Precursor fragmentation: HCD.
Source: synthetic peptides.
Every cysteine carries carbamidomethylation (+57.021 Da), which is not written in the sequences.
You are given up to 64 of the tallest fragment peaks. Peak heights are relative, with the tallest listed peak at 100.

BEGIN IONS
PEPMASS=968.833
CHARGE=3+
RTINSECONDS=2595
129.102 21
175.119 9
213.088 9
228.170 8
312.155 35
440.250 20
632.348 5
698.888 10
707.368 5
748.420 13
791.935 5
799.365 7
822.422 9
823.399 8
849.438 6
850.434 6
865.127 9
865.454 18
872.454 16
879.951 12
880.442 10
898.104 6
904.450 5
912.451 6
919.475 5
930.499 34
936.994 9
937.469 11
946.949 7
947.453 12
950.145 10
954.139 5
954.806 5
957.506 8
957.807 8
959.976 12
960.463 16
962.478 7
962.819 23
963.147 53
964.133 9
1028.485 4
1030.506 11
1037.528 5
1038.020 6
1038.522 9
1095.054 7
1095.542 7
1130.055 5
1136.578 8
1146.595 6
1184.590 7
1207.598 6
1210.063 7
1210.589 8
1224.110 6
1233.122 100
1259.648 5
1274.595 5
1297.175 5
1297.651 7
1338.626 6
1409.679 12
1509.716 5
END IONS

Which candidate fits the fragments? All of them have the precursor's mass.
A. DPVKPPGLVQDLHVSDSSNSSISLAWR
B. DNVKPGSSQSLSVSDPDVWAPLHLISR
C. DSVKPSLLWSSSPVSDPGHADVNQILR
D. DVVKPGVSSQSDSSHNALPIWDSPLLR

A; DPVKPPGLVQDLHVSDSSNSSISLAWR. Matches (b and y ions) = 18 for A, 1 for B, 1 for C and 1 for D.

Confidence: near certain
Fragment assignments: 175.119 = y1; 213.088 = b2; 228.170 = internal-VK; 312.155 = b3; 440.250 = b4; 632.348 = y5; 698.888 = b13^2; 748.420 = b14^2; 791.935 = b15^2; 823.399 = y15^2; 849.438 = b16^2; 879.951 = y16^2; 937.469 = y17^2; 962.819 = precursor-18^3; 963.147 = precursor-17^3; 1028.485 = b20-17^2; 1146.595 = b11; 1184.590 = y22^2; 1207.598 = y11; 1224.110 = y23-18^2; 1233.122 = y23^2; 1297.175 = y24^2; 1409.679 = y13